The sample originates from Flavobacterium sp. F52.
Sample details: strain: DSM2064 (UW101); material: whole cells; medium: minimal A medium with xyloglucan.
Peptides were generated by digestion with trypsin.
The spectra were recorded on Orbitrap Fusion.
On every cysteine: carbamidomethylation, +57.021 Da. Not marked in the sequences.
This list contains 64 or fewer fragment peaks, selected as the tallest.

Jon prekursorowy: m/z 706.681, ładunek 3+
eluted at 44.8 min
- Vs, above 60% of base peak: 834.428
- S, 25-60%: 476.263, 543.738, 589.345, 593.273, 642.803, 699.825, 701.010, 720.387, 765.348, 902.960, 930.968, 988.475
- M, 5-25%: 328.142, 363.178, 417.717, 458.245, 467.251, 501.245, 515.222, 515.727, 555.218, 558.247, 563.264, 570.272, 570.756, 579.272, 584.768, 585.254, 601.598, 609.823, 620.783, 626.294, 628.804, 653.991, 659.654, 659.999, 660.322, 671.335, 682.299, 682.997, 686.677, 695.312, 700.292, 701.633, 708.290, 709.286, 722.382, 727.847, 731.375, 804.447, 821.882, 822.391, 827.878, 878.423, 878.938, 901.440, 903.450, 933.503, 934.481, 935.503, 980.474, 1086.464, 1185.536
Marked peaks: 834.428 [y7], 476.263 [y4], 589.345 [y5], 593.273 [b12++], 988.475 [y18++], 699.825 [b14++], 642.803 [b13++], 701.010 [precursor-NH3+++], 765.348 [b15++], 930.968 [y17++], 720.387 [y6], 543.738 [b11++], 822.391 [b16++ isotope], 1086.464 [b11], 363.178 [y3], 467.251 [y8++], 933.503 [y8], 821.882 [b16++], 609.823 [y11++], 1185.536 [b12], 878.423 [b17++], 417.717 [y7++], 515.222 [b10++], 682.997 [y19+++]
Interpretation: AADGN(deam)NDKLEGVVNMLIGMR, possible; AADGNN(deam)DKLEGVVNMLIGMR, possible
Localization is not certain.
Precursor neutral mass: 2117.021 Da